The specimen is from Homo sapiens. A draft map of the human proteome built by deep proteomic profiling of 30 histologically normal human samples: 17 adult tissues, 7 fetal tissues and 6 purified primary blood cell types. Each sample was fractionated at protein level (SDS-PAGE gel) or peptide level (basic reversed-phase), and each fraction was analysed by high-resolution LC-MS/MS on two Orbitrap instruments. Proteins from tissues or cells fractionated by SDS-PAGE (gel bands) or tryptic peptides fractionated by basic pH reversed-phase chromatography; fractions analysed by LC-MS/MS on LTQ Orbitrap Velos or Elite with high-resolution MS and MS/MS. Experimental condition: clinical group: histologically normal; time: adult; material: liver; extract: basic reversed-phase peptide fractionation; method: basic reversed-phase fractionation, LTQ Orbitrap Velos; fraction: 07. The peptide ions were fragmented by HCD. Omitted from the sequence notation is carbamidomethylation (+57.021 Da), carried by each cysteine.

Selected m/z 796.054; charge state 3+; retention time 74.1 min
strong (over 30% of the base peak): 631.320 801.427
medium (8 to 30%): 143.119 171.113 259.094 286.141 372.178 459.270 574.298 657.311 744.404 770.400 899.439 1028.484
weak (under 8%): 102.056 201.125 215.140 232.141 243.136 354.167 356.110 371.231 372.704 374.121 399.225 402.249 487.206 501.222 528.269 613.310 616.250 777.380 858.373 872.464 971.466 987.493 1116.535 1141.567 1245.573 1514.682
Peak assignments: 102.06 immonium E; 143.12 a_2; 171.11 b_2; 215.14 internal LE-CO; 232.14 y_2; 243.14 internal LE; 259.09 internal EE; 286.14 b_3; 354.17 internal LEE-H2O; 356.11 internal EED-H2O; 371.23 a_4; 372.18 internal LEE; 372.70 y_8++; 374.12 internal EED; 399.23 b_4; 402.25 y_4; 459.27 y_5; 487.21 internal DLEE; 501.22 internal EELE; 528.27 b_5; 574.30 y_6; 631.32 y_7; 657.31 b_6; 744.40 y_8; 770.40 b_7; 801.43 y_9; 872.46 y_10; 899.44 b_8; 987.49 y_11; 1028.48 b_9; 1116.54 y_12; 1141.57 b_10; 1245.57 y_13; 1514.68 b_13
Interpretation: GLDLEELEEIEEDAGLGN[Deamidated]GGLGR
Reliability: 0.50
Close rivals: GLDIEELEEIEEDAGLGN[Deamidated]GGLGR (prob. 0.50)
Leucine and isoleucine cannot be told apart here.
Neutral mass: 2385.140 Da